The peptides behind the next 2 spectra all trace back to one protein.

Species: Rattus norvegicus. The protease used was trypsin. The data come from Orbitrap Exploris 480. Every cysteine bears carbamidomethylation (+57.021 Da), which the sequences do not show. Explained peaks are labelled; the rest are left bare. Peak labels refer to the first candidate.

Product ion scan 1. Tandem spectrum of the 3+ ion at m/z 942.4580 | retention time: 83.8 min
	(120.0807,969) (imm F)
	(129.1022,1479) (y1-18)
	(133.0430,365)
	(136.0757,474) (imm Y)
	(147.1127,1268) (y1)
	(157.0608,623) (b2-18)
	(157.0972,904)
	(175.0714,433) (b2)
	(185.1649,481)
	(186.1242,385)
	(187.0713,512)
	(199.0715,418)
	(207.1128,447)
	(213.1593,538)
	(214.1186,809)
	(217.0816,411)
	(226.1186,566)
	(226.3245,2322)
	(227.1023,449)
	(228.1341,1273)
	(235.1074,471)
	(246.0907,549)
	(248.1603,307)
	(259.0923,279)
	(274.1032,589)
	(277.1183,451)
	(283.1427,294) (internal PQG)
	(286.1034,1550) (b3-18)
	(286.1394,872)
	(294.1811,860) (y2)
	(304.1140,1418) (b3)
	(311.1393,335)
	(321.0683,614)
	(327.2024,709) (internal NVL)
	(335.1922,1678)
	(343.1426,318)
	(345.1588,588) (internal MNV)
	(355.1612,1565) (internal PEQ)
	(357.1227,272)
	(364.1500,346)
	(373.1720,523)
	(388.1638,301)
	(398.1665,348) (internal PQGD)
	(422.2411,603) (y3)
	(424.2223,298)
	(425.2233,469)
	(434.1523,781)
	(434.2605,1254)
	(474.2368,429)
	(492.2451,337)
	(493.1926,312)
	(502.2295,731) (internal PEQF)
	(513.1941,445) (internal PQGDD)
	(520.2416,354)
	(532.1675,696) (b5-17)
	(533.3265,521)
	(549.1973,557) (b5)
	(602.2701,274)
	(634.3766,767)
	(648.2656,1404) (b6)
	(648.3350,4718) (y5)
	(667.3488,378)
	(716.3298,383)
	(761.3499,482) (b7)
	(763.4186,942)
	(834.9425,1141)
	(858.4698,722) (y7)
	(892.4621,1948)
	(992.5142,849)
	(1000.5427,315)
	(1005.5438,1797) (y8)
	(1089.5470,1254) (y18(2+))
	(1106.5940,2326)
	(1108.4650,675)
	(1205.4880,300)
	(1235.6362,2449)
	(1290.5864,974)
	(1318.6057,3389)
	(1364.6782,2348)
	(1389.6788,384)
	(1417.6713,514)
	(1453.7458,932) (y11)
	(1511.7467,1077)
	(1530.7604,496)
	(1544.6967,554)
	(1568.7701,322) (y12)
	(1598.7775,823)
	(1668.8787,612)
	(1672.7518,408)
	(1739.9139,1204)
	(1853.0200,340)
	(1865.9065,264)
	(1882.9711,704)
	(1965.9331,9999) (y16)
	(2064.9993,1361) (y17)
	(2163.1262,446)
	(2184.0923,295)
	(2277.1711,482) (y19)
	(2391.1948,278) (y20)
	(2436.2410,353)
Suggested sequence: SSEMNVLVPQGDDYREFPIPEQFK (0.90)
Likely interfering peptide: VGESFEETLEETVVSTK [z=2] - 157.0972 b2, 248.1603 y2, 286.1394 b3, 335.1922 y3, 373.1720 b4, 434.2605 y4, 520.2416 b5, 533.3265 y5, 634.3766 y6, 763.4186 y7, 892.4621 y8, 1106.5940 y10, 1235.6362 y11, 1364.6782 y12, 1511.7467 y13, 1598.7775 y14

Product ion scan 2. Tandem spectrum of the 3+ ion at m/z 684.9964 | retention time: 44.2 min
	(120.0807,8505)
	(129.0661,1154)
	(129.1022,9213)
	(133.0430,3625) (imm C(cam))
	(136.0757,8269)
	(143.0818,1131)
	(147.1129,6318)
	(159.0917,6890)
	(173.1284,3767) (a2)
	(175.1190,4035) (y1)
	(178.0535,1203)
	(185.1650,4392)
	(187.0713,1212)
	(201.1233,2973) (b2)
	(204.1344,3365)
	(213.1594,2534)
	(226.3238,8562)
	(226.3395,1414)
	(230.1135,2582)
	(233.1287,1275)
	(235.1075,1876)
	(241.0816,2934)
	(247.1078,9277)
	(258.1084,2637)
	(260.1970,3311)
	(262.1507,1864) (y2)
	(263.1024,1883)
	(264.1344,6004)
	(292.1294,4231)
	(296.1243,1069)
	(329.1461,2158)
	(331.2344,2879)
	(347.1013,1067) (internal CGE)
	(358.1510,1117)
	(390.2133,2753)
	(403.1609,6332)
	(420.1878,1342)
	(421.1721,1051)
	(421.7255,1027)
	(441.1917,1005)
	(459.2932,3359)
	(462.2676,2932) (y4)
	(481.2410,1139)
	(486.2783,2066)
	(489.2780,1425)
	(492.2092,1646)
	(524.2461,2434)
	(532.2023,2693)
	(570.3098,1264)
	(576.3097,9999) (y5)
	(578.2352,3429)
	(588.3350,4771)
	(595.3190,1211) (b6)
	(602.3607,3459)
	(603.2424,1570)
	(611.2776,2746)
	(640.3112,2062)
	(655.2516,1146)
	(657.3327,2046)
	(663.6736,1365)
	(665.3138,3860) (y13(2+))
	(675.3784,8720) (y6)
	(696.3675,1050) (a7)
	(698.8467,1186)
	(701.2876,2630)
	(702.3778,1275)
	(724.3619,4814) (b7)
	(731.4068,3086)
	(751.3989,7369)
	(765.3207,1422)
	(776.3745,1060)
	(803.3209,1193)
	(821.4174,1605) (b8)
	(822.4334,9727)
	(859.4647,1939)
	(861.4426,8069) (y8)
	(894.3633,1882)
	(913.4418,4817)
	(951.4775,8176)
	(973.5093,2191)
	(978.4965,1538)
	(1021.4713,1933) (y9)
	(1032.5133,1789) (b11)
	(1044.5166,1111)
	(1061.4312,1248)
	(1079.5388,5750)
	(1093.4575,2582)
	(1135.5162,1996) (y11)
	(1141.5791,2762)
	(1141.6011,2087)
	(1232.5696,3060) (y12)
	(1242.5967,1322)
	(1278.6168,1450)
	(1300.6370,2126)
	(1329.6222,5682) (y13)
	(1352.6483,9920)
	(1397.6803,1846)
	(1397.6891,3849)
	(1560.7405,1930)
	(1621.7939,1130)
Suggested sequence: LSSGLHEPPGGCGEVNSLSR (0.99)
Likely interfering peptide: IVYGHLDDPANQEIERGK [z=3] - 147.1129 y1, 204.1344 y2, 213.1594 b2, 489.2780 y4, 602.3607 y5, 731.4068 y6, 859.4647 y7, 913.4418 b8, 973.5093 y8, 1141.6011 y10, 1621.7939 y14

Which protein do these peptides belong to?
Adenylyl cyclase-associated protein 2 (Cap2, P52481).

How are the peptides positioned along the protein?
LSSGLHEPPGGCGEVNSLSR (21-40), SSEMNVLVPQGDDYREFPIPEQFK (437-460).

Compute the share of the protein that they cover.
The peptides include 44 of the 477 residues of the protein (9%).